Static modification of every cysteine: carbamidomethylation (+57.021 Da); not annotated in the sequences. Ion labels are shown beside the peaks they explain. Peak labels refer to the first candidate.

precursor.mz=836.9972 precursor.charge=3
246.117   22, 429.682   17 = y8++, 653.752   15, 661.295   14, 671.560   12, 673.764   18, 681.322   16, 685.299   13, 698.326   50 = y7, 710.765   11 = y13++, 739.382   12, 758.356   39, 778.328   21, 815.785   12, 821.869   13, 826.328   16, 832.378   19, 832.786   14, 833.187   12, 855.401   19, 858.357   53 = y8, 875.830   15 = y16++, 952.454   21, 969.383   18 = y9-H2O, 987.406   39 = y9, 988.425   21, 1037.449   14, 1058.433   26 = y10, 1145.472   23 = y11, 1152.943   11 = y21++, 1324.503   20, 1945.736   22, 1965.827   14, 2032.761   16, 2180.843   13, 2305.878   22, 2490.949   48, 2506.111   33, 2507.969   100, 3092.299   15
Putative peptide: GFSWSHGSWGDCSAECGGGHQSR
Estimated probability: 0.90
Other possibilities: none in contention
Mass error: -0.9 ppm; Intensity explained: 29%; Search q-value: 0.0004

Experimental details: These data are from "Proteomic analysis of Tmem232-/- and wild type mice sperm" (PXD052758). Sample from Mus musculus. Conditions of this sample: material: sperm from caudal epididymis; time: 8 weeks old; multiplexed genotypes: Tmem232 knockout and wild type. Protease used: trypsin. The instrument in this experiment was timsTOF Pro. The peak lists were processed by MaxQuant, which moves fragments of known charge to their 1+ m/z.